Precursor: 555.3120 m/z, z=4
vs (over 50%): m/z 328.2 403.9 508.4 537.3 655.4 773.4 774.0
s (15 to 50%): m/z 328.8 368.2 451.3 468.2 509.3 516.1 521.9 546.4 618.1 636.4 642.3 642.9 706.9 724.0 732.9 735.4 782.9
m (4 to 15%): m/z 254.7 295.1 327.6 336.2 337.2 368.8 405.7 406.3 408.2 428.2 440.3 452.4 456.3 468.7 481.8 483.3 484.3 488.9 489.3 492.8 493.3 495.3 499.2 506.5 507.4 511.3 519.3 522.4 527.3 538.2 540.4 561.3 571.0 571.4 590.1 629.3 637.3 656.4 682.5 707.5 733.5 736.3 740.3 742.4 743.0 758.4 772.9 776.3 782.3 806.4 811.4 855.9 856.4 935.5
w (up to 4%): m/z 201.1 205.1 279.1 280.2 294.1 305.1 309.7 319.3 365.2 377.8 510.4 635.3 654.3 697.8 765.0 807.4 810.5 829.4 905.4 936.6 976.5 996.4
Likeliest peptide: (tmtpro)-TTEVAEWLETVFGK(tmtpro) (almost certain)
PTMs: a TMTpro tag on the N-terminus and a TMTpro tag on K14; Matched intensity: 51%; Cleavages seen: 12 of 13; Protein: Aminopeptidase N (KY5_7107c, A0A291QL00); Position in protein: 261-274; Species: Streptomyces formicae; Observed mass: 2217.219 Da
Fragment annotation: y3++ (328.2), b5++ (403.9), b1 (406.3), y1 (451.3), y1 iso1 (452.4), b2-H2O (489.3), y6++ (492.8), y2 (508.4), y2 iso1 (509.3), b7++ (561.3), b8++ (618.1), b3 (636.4), b3 iso1 (637.3), y8++ (642.3), y3 (655.4), y3 iso1 (656.4), b9++ (682.5), y9++ (706.9), b10-H2O++ (724.0), b10++ (732.9), b4 (735.4), b4 iso1 (736.3), y10++ (742.4), b11-H2O++ (773.4), b11++ (782.3), b5 (806.4), b5 iso1 (807.4), b6 (935.5), b6 iso1 (936.6)

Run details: Sample origin: Streptomyces formicae. Recorded for this sample: material: whole-cell biomass; medium: SFM agar; time: 5 days growth. Proteins were cut into peptides with trypsin. Measured on Orbitrap Eclipse (CID). Fragment tolerance: 0.5 m/z.